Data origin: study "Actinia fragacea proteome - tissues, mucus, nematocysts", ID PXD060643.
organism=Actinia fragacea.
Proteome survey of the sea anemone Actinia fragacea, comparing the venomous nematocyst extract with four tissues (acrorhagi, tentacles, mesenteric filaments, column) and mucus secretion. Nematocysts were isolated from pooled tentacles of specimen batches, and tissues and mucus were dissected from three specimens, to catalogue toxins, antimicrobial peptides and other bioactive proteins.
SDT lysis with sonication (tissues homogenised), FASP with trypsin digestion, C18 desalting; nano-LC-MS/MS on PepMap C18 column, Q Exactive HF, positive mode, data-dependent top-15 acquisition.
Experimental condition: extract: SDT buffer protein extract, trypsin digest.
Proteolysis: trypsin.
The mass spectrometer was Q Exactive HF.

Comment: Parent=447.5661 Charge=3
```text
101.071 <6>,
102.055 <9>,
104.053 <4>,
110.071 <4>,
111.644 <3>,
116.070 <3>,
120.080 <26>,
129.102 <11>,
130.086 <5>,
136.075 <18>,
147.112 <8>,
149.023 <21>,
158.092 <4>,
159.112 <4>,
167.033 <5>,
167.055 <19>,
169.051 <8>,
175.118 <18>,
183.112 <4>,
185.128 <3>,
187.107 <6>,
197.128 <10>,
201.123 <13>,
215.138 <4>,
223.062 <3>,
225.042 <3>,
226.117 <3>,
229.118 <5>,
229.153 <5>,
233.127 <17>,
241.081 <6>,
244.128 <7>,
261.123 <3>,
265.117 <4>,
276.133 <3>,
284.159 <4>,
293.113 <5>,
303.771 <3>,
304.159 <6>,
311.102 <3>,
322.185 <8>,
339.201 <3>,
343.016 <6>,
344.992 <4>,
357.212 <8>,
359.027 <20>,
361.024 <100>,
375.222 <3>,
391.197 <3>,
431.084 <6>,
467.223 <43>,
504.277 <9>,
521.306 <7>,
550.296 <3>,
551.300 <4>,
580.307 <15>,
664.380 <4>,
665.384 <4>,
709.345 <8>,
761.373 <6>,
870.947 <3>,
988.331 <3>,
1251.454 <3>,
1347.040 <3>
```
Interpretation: KDIFQEIYER (prob. 99%)
Elemental formula: C61H93N15O19
Precursor mass error: -0.6 ppm
Intensity explained: 33%
Neutral mass: 1339.676 Da
Specificity: one end was not made by the enzyme
Residues whose order the peaks leave open: K1-D2
Ion assignments: 467.223 [y3+], 120.080 [imm. F], 136.075 [imm. Y], 175.118 [y1+], 580.307 [y4+], 102.055 [imm. E], 504.277 [b4+], 709.345 [y5+], 357.212 [b3+], 244.128 [b2+], 761.373 [b6+], 304.159 [y2+], 101.071 [imm. Q], 158.092 [y1-NH3+], 226.117 [b2-H2O+], 339.201 [b3-H2O+]